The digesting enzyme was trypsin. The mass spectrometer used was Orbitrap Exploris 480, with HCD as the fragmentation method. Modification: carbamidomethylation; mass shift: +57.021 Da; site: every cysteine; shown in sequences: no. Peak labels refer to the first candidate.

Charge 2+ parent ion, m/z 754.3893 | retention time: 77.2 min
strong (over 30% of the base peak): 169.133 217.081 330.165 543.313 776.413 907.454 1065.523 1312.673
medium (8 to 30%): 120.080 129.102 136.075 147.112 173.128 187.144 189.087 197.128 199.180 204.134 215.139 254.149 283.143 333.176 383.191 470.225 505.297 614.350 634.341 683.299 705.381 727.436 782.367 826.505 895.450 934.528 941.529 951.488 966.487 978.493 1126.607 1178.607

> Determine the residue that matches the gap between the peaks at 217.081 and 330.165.
Delta = 113.084; match: leucine or isoleucine (L/I) (residue mass 113.084).

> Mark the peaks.
- y1, 147.11
- y5, 505.30
- y6, 634.34
- y7, 705.38
- y8, 776.41
- y9, 907.45
- y10, 978.49
- y11, 1065.52
- y12, 1178.61
- b2, 217.08
- b3, 330.17
- y1-H2O, 129.10
- a2, 189.09
- int. LT-CO, 187.14
- int. LT-H2O, 197.13
- int. LT, 215.14

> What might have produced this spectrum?
1. SELISAMAAESGLTK, very high, 99%

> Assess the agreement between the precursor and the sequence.
That is an error of +2.7 ppm, since the calculated m/z is 754.3873.